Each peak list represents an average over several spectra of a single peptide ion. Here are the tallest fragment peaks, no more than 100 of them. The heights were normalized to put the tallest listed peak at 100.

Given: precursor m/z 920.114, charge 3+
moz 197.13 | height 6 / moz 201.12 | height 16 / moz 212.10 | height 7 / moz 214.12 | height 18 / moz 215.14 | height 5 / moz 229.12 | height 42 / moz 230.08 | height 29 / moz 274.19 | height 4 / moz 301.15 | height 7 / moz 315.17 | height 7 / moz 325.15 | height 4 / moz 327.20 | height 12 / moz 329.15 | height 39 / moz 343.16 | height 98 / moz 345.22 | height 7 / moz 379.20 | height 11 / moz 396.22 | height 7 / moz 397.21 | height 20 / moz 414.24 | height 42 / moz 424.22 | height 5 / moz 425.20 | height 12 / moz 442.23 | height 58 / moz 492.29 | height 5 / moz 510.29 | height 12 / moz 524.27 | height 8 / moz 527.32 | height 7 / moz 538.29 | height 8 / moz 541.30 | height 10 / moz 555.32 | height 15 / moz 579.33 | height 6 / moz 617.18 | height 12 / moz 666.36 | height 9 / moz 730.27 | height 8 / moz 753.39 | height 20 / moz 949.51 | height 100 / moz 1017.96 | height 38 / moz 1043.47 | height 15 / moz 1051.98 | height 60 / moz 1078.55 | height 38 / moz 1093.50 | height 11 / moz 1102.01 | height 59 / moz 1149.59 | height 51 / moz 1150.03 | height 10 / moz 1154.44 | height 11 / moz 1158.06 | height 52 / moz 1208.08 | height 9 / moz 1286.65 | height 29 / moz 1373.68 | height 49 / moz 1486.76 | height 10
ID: IDNVLVCPNSNCISHAEPVSSSFAVR (prob. 99%)
Theoretical neutral mass: 2757.3214 Da | Organism: Escherichia coli | Order not shown by the fragments: I1-D2, V6-C12, P18-V19, V25-R26
Interpreted peaks:
y2	274.19
y3	345.22
y4	492.29
y5	579.33
y6	666.36
y7	753.39
y9	949.51
y10	1078.55
y11	1149.59
y12	1286.65
y13	1373.68
y14	1486.76
b2	229.12
b3	343.16
b4	442.23
b5	555.32
b3-H2O	325.15
b4-H2O	424.22
b4-NH3	425.20
b5-NH3	538.29
a2	201.12
a3	315.17
a4	414.24
a5	527.32
int PV	197.13
int PN	212.10
int NV	214.12
int DN	230.08
int NVL	327.20
int DNV	329.15
int AEPV	397.21

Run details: The analysed material came from Escherichia coli. Fragmentation method: HCD.